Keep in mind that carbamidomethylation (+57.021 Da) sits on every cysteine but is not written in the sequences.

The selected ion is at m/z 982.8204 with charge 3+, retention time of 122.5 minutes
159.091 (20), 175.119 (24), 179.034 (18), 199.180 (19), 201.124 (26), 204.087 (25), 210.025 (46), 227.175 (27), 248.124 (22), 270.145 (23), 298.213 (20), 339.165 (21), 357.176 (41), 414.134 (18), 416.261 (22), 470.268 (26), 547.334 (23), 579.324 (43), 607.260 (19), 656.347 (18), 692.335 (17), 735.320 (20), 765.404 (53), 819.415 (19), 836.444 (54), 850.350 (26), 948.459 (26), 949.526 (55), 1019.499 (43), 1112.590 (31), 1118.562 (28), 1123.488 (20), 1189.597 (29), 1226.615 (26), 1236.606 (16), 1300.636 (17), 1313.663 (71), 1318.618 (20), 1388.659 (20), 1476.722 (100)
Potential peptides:
* KVGGGYGSTQSTIM[+15.9949]VFQAVAEYWSHVK (high)
PTMs: oxidation on M14
Formula: C133H200N34O40S
Calculated mass: 2945.4382 Da
Precursor error: +0.4 ppm
Share of listed intensity explained: 22%
Bonds covered: 9 of 26
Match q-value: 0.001
Precursor neutral mass: 2945.439 Da
Residues whose order the peaks leave open: K1-I13, V15-Q17, S24-K27
Identified fragments: 159.09 -> immonium W, 470.27 -> y4, 656.35 -> y5, 692.34 -> b14^2, 819.42 -> y6, 948.46 -> y7, 1019.50 -> y8, 1118.56 -> y9, 1189.60 -> y10, 1236.61 -> b13, 1300.64 -> y11-NH3

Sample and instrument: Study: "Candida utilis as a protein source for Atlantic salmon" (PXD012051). Sample species: Salmo salar. Enzyme: trypsin. The instrument in this experiment was Q Exactive.